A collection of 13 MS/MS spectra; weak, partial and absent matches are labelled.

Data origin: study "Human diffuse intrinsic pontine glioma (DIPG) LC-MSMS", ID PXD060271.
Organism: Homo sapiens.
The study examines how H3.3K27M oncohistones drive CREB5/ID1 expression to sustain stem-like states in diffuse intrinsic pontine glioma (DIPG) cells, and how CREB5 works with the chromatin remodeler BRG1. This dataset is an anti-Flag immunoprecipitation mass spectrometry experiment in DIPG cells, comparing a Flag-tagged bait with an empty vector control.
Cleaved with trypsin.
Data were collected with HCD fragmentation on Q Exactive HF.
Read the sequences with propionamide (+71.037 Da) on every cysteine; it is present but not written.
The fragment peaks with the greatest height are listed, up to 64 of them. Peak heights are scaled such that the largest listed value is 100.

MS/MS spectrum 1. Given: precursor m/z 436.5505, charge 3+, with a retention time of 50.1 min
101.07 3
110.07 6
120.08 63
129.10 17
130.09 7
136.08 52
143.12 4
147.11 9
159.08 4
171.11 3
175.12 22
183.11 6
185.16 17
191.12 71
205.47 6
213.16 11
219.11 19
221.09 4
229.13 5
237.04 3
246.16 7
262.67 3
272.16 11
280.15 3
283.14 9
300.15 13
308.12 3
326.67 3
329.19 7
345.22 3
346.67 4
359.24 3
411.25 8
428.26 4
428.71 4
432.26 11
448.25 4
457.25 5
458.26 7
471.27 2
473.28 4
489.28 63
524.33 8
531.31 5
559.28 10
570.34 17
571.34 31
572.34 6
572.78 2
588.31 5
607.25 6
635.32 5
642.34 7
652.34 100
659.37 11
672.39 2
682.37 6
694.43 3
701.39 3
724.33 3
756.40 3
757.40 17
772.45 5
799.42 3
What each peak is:
175.12 y1
246.16 y2
359.24 y3
473.28 y4
588.31 y5
701.39 y6
572.78 y10²⁺
221.09 b2
607.25 b5
229.13 y2-NH3
136.08 imm. Y
Candidate peptides:
1. YGRDDIDNIAR	fairly high, 90%
PTMs: none | Matched intensity: 15% | Species: Homo sapiens | Observed mass: 1306.630 Da | Residues whose order the peaks leave open: R3-D5

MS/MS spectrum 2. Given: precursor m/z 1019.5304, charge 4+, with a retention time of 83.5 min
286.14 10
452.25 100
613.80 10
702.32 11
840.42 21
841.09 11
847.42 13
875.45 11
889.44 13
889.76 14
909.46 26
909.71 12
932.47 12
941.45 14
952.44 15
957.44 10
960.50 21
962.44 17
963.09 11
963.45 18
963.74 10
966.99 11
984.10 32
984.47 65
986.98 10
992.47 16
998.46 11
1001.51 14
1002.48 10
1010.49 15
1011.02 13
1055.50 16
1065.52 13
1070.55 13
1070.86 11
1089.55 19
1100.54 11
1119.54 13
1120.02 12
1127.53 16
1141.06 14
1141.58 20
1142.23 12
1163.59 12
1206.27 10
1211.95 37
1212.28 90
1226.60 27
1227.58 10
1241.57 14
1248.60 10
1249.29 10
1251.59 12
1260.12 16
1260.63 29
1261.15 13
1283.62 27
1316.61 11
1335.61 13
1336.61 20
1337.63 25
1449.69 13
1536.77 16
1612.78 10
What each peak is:
847.42 y7
960.50 y8
1089.55 y9
1226.60 y10
613.80 y10²⁺
1612.78 y13
1100.54 y18²⁺
1211.95 y31³⁺
1283.62 y33³⁺
1212.28 y31³⁺ iso1
Candidate peptides:
1. LLSQPISQHGQLANFLQAHEHLSWLHEINSQELEK	low, 60%
2. something else	low, 40%
Observed mass: 4074.092 Da

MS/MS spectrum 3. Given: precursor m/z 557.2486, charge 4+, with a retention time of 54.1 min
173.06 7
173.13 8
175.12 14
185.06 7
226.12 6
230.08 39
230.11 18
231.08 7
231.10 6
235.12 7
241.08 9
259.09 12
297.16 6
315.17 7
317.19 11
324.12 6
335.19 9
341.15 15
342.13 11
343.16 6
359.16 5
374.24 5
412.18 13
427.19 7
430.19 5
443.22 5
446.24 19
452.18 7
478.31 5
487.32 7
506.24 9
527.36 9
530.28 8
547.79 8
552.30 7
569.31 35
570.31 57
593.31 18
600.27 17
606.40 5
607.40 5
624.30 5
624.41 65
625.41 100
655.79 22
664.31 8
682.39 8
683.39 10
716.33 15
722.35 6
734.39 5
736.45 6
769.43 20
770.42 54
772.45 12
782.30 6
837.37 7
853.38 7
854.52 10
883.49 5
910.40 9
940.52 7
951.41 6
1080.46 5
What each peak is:
175.12 y1
443.22 y3
716.33 y5
853.38 y6
427.19 y6²⁺
910.40 y7
506.24 y8²⁺
600.27 y10²⁺
664.31 y11²⁺
655.79 y11-NH3²⁺
782.30 b7-H2O
Candidate peptides:
1. YGDSEFTVQSTTGHCVHMR	fairly high, 90%
PTMs: only the fixed ones | Matched intensity: 14% | Species: Homo sapiens | Observed mass: 2224.965 Da | Residues whose order the peaks leave open: Y1-V8, S10-T11, C15-V16, H17-M18

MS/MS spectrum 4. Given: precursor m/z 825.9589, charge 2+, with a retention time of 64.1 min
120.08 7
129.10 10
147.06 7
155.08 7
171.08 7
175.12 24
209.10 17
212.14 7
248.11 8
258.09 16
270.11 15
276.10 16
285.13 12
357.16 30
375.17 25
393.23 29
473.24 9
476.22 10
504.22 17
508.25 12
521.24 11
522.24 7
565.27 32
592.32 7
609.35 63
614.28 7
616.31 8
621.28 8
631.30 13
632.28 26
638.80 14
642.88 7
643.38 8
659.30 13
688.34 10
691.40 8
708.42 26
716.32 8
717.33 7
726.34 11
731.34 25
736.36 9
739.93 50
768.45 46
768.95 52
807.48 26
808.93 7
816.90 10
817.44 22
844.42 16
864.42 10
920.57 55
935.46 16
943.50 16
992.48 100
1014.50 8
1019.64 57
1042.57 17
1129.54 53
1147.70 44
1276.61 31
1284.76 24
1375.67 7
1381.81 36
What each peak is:
175.12 y1
609.35 y5
708.42 y6
807.48 y7
920.57 y8
1019.64 y9
1147.70 y10
1284.76 y11
642.88 y11²⁺
1381.81 y12
691.40 y12²⁺
739.93 y13²⁺
768.45 y14²⁺
270.11 b3
504.22 b5
632.28 b6
731.34 b7
844.42 b8
943.50 b9
1042.57 b10
592.32 y5-NH3
614.28 b6-H2O
476.22 a5
817.44 prec-NH3²⁺
155.08 GP internal
643.38 y11²⁺ iso1
768.95 y14²⁺ iso1
Candidate peptides:
1. DGPPHQVLVVPLHSR	high, 99%
PTMs: none | Matched intensity: 54% | Species: Homo sapiens | Observed mass: 1649.903 Da | Residues whose order the peaks leave open: P11-S14

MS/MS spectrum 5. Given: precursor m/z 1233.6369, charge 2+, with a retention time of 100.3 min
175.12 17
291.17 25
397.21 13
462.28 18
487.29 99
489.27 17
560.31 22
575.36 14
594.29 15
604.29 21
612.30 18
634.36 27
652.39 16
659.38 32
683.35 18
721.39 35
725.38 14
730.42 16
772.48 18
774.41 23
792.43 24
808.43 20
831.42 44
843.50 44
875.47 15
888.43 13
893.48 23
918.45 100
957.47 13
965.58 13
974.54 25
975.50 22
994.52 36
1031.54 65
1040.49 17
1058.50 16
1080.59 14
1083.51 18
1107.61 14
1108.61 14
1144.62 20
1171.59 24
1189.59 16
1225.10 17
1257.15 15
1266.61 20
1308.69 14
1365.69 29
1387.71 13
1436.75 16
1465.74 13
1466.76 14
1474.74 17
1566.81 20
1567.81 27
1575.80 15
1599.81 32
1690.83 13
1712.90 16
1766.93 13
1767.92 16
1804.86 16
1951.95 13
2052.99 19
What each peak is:
175.12 y1
652.39 y5
1080.59 y9
1308.69 y11
1436.75 y12
1599.81 y13
1712.90 y14
1951.95 b18
1040.49 b19²⁺
Candidate peptides:
1. LEGQGPATLYQEVDEAIHQLVR	fairly high, 90%
PTMs: none | Matched intensity: 11% | Species: Homo sapiens | Observed mass: 2465.259 Da | Residues whose order the peaks leave open: L1-T8, E12-V13, D14-I17, L20-V21

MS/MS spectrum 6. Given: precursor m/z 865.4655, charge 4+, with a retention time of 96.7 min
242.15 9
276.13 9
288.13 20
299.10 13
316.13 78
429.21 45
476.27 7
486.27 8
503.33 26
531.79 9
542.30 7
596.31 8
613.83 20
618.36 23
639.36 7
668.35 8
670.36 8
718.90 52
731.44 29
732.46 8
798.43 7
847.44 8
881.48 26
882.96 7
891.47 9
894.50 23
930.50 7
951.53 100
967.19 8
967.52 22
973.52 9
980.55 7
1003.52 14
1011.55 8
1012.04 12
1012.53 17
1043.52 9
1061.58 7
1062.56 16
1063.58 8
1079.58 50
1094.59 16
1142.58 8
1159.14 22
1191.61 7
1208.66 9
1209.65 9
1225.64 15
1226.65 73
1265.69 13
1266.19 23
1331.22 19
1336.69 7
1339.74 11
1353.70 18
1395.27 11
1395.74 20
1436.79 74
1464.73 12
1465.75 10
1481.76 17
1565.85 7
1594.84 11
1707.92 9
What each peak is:
503.33 y4
618.36 y5
731.44 y6
894.50 y7
951.53 y8
476.27 y8²⁺
1079.58 y9
1226.65 y10
613.83 y10²⁺
1339.74 y11
1436.79 y12
718.90 y12²⁺
1565.85 y13
1159.14 y20²⁺
1208.66 y21²⁺
1265.69 y22²⁺
1331.22 y23²⁺
930.50 y24³⁺
316.13 b2
429.21 b3
542.30 b4
670.36 b5
1142.58 b9
1061.58 y9-H2O
1062.56 y9-NH3
531.79 y9-NH3²⁺
1003.52 b17-NH3²⁺
288.13 a2
242.15 LQ internal
276.13 FQ internal
486.27 PIFQ internal
1266.19 y22²⁺ iso1
Candidate peptides:
1. WELLQQMNVGTRPINLEPIFQGYIDSLKR	high, 99%
PTMs: none | Matched intensity: 70% | Species: Homo sapiens | Observed mass: 3457.833 Da | Residues whose order the peaks leave open: W1-E2, G10-L16, S26-R29

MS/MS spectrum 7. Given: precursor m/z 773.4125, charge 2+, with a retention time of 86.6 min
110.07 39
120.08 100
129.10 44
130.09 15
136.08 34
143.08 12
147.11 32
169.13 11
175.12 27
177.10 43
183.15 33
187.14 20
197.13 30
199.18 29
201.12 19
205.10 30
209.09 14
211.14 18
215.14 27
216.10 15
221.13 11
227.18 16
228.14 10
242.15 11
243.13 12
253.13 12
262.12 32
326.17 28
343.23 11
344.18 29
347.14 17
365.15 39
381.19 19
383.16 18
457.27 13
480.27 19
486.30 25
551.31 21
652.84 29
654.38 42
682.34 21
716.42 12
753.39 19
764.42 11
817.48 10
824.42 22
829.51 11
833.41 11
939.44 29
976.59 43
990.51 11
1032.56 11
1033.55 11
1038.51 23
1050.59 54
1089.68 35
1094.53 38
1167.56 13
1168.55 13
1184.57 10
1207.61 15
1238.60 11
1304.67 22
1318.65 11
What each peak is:
147.11 y1
1094.53 y10
1207.61 y11
1304.67 y12
652.84 y12²⁺
143.08 b2
242.15 b3
129.10 y1-H2O
130.09 y1-NH3
120.08 imm. F
Candidate peptides:
1. AAVPLGGFLCNVADK	fairly high, 90%
PTMs: only the fixed ones | Matched intensity: 22% | Species: Homo sapiens | Observed mass: 1544.810 Da | Residues whose order the peaks leave open: G6-D14

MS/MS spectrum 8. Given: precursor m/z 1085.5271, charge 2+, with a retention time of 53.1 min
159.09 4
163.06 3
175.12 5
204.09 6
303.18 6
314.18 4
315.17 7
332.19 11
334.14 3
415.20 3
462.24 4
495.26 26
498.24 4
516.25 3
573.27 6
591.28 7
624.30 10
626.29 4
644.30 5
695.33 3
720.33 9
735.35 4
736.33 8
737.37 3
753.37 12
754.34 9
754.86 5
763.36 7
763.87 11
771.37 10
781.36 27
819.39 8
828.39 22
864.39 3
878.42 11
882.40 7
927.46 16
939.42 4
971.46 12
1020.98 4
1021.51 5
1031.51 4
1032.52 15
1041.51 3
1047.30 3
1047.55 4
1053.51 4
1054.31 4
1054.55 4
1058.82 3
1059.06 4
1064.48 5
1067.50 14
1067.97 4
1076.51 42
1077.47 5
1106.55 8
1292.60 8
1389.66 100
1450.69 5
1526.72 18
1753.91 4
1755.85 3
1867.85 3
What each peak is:
175.12 y1
303.18 y2
720.33 y7
819.39 y8
1106.55 y11
1292.60 y13
1389.66 y14
695.33 y14²⁺
1526.72 y15
763.87 y15²⁺
1755.85 y17
971.46 y18²⁺
1020.98 y19²⁺
415.20 b3
516.25 b4
644.30 b5
781.36 b6
878.42 b7
1064.48 b9
1450.69 b13
1867.85 b18
754.86 y15-H2O²⁺
498.24 b4-H2O
626.29 b5-H2O
763.36 b6-H2O
753.37 a6
1076.51 prec-H2O²⁺
159.09 imm. W
Candidate peptides:
1. EVWTQHPGESTVVSGGSEQR	fairly high, 90%
PTMs: none | Matched intensity: 57% | Species: Homo sapiens | Observed mass: 2169.040 Da | Residues whose order the peaks leave open: G8-E9, S10-V12, S14-E18

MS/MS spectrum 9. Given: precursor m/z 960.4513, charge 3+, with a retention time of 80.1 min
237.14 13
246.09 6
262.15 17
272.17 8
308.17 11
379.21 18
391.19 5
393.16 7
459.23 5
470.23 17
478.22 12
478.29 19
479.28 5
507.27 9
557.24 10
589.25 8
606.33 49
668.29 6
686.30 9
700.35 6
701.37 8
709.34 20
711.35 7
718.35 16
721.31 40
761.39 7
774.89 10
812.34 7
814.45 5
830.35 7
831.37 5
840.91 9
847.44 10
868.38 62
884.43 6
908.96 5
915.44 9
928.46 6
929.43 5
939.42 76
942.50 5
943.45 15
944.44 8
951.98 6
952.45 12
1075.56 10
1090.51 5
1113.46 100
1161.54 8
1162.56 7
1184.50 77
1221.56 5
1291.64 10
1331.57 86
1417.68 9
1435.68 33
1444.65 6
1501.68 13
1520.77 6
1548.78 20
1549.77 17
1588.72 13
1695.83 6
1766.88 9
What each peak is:
262.15 y2
391.19 y3
478.22 y4
721.31 y6
868.38 y7
939.42 y8
1113.46 y9
557.24 y9²⁺
1184.50 y10
1331.57 y11
1444.65 y12
1501.68 y13
1588.72 y14
237.14 b2
308.17 b3
379.21 b4
606.33 b6
847.44 b9
1075.56 b11
1291.64 b13
1435.68 b15
718.35 b15²⁺
1548.78 b16
774.89 b16²⁺
1695.83 b17
1766.88 b18
1417.68 b15-H2O
709.34 b15-H2O²⁺
1520.77 a16
246.09 AC internal
393.16 FAC internal
470.23 PGSLD internal
Candidate peptides:
1. VHAAVQPGSLDSESGIFACAFDQSESR	high, 99%
PTMs: only the fixed ones | Matched intensity: 76% | Species: Homo sapiens | Observed mass: 2878.332 Da | Residues whose order the peaks leave open: V1-H2, V5-Q6, P7-S9, L10-D11, S12-E13, D22-Q23, S26-R27

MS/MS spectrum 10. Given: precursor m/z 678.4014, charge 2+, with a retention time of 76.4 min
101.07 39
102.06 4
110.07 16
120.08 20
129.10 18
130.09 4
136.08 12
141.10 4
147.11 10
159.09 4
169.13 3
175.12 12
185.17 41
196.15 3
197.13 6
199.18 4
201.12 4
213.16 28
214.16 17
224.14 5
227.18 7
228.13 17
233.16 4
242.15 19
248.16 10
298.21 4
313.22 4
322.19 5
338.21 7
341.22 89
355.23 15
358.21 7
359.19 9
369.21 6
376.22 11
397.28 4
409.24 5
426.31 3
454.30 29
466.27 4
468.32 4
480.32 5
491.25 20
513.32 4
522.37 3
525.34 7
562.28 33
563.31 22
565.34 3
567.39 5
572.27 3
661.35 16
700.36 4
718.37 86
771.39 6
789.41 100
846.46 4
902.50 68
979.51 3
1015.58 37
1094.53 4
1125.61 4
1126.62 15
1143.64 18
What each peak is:
147.11 y1
248.16 y2
376.22 y3
491.25 y4
562.28 y5
661.35 y6
718.37 y7
789.41 y8
902.50 y9
1015.58 y10
1143.64 y11
213.16 b2
341.22 b3
454.30 b4
567.39 b5
129.10 y1-H2O
130.09 y1-NH3
358.21 y3-H2O
359.19 y3-NH3
700.36 y7-H2O
771.39 y8-H2O
1126.62 y11-NH3
563.31 y11-H2O²⁺
185.17 a2
313.22 a3
199.18 LL-CO internal
214.16 QL-CO internal
227.18 LL internal
228.13 VQ internal
242.15 QL internal
298.21 LLA internal
355.23 QLL internal
101.07 imm. Q
Candidate peptides:
1. IVQLLAGVADQTK	high, 99%
PTMs: none | Matched intensity: 82% | Species: Homo sapiens | Observed mass: 1354.788 Da | Residues whose order the peaks leave open: I1-V2

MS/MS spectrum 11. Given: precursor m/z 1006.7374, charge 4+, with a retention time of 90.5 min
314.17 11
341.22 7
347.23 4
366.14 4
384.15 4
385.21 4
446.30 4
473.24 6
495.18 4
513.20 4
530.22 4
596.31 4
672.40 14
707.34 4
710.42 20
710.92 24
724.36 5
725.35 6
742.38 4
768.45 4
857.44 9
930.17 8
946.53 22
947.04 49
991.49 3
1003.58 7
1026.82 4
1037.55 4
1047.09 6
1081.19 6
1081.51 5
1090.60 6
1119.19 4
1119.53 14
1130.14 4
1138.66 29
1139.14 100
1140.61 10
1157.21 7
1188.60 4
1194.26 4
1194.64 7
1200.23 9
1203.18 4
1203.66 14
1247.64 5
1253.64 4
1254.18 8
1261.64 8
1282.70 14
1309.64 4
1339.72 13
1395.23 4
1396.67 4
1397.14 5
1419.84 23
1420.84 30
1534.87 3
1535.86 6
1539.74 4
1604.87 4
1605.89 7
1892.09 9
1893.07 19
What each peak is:
991.49 y8
1247.64 y10
1309.64 y22²⁺
1396.67 y23²⁺
1119.19 y28³⁺
314.17 b3
1119.53 b10
Candidate peptides:
1. EALIEIDYGDLCEDLKDAQAEEEIKQEMNTLQQK	low, 60%
2. something else	low, 40%
Observed mass: 4022.920 Da

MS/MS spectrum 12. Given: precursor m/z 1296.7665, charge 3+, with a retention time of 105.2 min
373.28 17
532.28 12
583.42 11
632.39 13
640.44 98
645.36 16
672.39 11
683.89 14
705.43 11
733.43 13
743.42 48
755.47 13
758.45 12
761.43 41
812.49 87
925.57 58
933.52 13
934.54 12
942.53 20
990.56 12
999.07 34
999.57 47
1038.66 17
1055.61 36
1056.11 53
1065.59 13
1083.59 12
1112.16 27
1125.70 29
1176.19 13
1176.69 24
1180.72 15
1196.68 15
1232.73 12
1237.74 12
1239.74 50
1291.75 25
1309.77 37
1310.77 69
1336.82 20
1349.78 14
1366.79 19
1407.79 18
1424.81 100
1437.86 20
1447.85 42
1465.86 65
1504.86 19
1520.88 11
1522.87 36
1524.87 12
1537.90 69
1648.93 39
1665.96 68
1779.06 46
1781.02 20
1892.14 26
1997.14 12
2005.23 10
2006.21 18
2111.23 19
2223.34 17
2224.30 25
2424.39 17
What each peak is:
373.28 y3
583.42 y5
640.44 y6
755.47 y7
812.49 y8
925.57 y9
1038.66 y10
1125.70 y11
1239.74 y12
1310.77 y13
1424.81 y14
1537.90 y15
1665.96 y16
1779.06 y17
1892.14 y18
2005.23 y19
761.43 b7
1083.59 b10
1196.68 b11
1309.77 b12
1366.79 b13
683.89 b13²⁺
1465.86 b14
733.43 b14²⁺
1522.87 b15
942.53 b18²⁺
1997.14 b19
999.07 b19²⁺
1055.61 b20²⁺
1112.16 b21²⁺
1176.19 b22²⁺
1232.73 b23²⁺
1407.79 y14-NH3
1520.88 y15-NH3
1648.93 y16-NH3
672.39 b6-H2O
743.42 b7-H2O
1065.59 b10-H2O
1291.75 b12-H2O
1447.85 b14-H2O
1504.86 b15-H2O
933.52 b18-H2O²⁺
990.56 b19-NH3²⁺
1437.86 a14
632.39 PPRPIA internal
999.57 b19²⁺ iso1
1056.11 b20²⁺ iso1
1176.69 b22²⁺ iso1
Candidate peptides:
1. EPPRPIAPPQLLGVGPTYLLIQLNANSIIGDGPIILK	fairly high, 90%
PTMs: none | Matched intensity: 86% | Species: Homo sapiens | Observed mass: 3887.278 Da | Residues whose order the peaks leave open: E1-A7, P8-Q10, P16-Y18, P33-I34, I35-K37

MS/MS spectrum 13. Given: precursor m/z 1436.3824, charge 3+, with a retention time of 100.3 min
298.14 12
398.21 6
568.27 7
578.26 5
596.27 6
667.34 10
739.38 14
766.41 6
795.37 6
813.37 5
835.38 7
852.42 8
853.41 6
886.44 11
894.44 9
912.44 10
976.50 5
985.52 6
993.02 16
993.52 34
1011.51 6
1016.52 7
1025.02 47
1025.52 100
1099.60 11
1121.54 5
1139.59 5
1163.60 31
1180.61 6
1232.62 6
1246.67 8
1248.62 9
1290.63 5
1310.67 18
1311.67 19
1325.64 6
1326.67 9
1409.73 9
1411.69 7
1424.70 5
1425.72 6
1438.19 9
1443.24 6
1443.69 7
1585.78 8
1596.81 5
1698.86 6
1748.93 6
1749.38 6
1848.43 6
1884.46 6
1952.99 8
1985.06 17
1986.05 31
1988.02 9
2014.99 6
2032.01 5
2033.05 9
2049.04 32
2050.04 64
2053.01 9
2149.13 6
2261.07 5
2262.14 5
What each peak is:
398.21 y3
852.42 y7
1163.60 y10
1310.67 y11
1409.73 y12
976.50 y17²⁺
2049.04 y18
1025.02 y18²⁺
813.37 b9
912.44 b10
1011.51 b11
1325.64 b13
835.38 y7-NH3
1099.60 y10-CH4SO
1246.67 y11-CH4SO
2032.01 y18-NH3
993.02 y18-CH4SO²⁺
1016.52 y18-NH3²⁺
596.27 b7-H2O
795.37 b9-H2O
2014.99 b38-H2O²⁺
298.14 PEA internal
568.27 PEAAAQ internal
993.52 y18-CH4SO²⁺ iso1
1025.52 y18²⁺ iso1
1311.67 y11 iso1
2050.04 y18 iso1
Candidate peptides:
1. GSTPEAAAQVVQWVSFADSDIVPPASTWVFPTLGIM(ox)HHNK	fairly high, 90%
PTMs: oxidation on M36 | Matched intensity: 62% | Species: Homo sapiens | Observed mass: 4306.125 Da | Residues whose order the peaks leave open: G1-Q9, Q12-W13, V14-V22, P24-W28, P31-L33, G34-H37, H38-K40